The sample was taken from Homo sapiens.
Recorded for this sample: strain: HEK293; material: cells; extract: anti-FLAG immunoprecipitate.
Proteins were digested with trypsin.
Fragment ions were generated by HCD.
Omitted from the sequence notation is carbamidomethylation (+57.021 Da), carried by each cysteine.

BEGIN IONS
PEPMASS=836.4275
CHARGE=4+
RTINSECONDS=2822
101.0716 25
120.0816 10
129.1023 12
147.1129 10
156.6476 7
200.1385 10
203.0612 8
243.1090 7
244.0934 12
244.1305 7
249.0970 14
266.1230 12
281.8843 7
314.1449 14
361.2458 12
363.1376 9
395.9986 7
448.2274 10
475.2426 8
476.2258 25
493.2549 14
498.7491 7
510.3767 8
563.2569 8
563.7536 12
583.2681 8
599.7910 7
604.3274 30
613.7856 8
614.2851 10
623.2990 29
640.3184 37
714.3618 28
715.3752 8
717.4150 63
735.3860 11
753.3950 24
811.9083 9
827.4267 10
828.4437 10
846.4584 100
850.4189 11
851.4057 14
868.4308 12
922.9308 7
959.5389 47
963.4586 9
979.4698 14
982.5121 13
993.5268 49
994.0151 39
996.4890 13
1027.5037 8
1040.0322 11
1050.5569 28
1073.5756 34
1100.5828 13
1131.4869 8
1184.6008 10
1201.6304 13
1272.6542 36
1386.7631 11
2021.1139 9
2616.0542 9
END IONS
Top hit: QHNIFLDQM[+15.9949]TIDEDKLIAQNLELNETIK
Chance of being right: 99%
Modifications: oxidation on M9
Chemical formula: C145H236N38O50S
Calculated monoisotopic mass: 3341.6813 Da
Explained intensity: 76%
Source protein: Kinesin-like protein KIF11 (KIF11, P52732)
Organism: Homo sapiens
Measured neutral mass: 3341.681 Da
Residues whose order the peaks leave open: Q1-H2, N3-I4, T10-I11, D12-K15, N24-E25, T26-I27
Fragment ions:
* 101.0716 = a(1)
* 120.0816 = imm(F)
* 129.1023 = y(1)-H2O
* 147.1129 = y(1)
* 243.1090 = QN internal
* 244.0934 = DQ internal
* 244.1305 = DK internal
* 249.0970 = b(2)-NH3
* 266.1230 = b(2)
* 314.1449 = AQN internal
* 361.2458 = y(3)
* 363.1376 = b(3)-NH3
* 475.2426 = b(4)-H2O
* 476.2258 = b(4)-NH3
* 493.2549 = b(4)
* 498.7491 = b(8) 2+
* 563.2569 = b(9)-H2O 2+
* 563.7536 = b(9)-NH3 2+
* 604.3274 = y(5)
* 613.7856 = b(10)-H2O 2+
* 614.2851 = b(10)-NH3 2+
* 623.2990 = b(5)-NH3
* 640.3184 = b(5)
* 717.4150 = y(6)
* 735.3860 = b(6)-H2O
* 753.3950 = b(6)
* 828.4437 = y(7)-H2O
* 846.4584 = y(7)
* 850.4189 = b(7)-H2O
* 851.4057 = b(7)-NH3
* 868.4308 = b(7)
* 922.9308 = b(15) 2+
* 959.5389 = y(8)
* 979.4698 = b(16) 2+
* 993.5268 = y(17) 2+
* 996.4890 = b(8)
* 1027.5037 = b(17)-NH3 2+
* 1073.5756 = y(9)
* 1100.5828 = y(19) 2+
* 1184.6008 = y(10)-NH3
* 1201.6304 = y(10)
* 1272.6542 = y(11)